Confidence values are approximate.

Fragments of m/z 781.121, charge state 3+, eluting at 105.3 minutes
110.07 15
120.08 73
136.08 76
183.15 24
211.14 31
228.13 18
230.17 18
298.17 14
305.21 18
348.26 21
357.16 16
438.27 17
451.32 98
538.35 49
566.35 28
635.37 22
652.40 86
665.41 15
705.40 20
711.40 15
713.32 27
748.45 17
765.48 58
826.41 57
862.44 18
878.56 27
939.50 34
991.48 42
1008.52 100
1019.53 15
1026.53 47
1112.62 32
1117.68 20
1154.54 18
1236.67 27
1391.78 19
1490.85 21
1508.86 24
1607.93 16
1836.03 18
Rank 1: IPC[Carbamidomethyl]VDAGLISPLVQLLNSK[TMTpro] (99%)
Mods: carbamidomethylation on C3 and a TMTpro tag on K19; Share of listed intensity explained: 60%; Source protein: Rap1 GTPase-GDP dissociation stimulator 1 (Rap1gds1, A0A0G2K1D2); Location: 83-101; Protein's organism: Rattus norvegicus; Observed mass: 2340.341 Da; Order taken from the database: I1-P2, C3-G7, P11-L12, V13-Q14
Fragment ions: b(10)-18 at 1008.52; y(1) at 451.32; y(3) at 652.40; y(4) at 765.48; b(8) at 826.41; y(2) at 538.35; b(10) at 1026.53; b(9) at 939.50; b(2) at 211.14; b(12) at 1236.67; b(7) at 713.32; y(5) at 878.56; a(2) at 183.15; y(3)-17 at 635.37; VQ internal at 228.13; intact tag at 305.21; y(4)-17 at 748.45; PLVQ internal at 438.27; PC[Carbamidomethyl]V internal at 357.16; ISP internal at 298.17

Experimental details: In terms of species, the sample is from Rattus norvegicus. Sample conditions: material: hippocampus; time: young adult (8 weeks old at start); tmt mix: ethanol gavage and water gavage rats; fraction: 21. Cleavage enzyme: trypsin. Recorded on Q Exactive HF.